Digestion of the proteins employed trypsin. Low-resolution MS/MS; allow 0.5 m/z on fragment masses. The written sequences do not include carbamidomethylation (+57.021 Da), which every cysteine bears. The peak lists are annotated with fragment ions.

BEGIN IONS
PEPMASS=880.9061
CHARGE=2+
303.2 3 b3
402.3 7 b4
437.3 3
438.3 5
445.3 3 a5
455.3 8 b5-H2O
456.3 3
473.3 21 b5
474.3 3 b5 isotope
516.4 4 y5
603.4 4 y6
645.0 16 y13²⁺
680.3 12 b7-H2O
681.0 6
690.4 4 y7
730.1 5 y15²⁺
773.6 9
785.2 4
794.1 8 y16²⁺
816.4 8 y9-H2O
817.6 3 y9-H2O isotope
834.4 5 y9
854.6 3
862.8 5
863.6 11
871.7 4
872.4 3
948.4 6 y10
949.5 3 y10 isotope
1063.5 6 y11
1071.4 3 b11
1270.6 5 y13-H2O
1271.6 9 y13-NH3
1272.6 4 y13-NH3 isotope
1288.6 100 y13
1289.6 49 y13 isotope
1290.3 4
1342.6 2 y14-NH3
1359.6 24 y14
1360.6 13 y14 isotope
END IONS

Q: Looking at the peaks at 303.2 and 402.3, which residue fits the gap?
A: Measured gap 99.1 versus residue mass 99.1: a match to valine (V).

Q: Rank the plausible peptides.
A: SSQVAPQDNGSSSGPTNK
Certainty: very strong, 99%
Other possibilities: none found

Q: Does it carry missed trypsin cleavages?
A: No site was missed.

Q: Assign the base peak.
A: The ion y13 gives the peak at m/z 1288.6; it corresponds to the last 13 residues (PQDNGSSSGPTNK), charge 1+.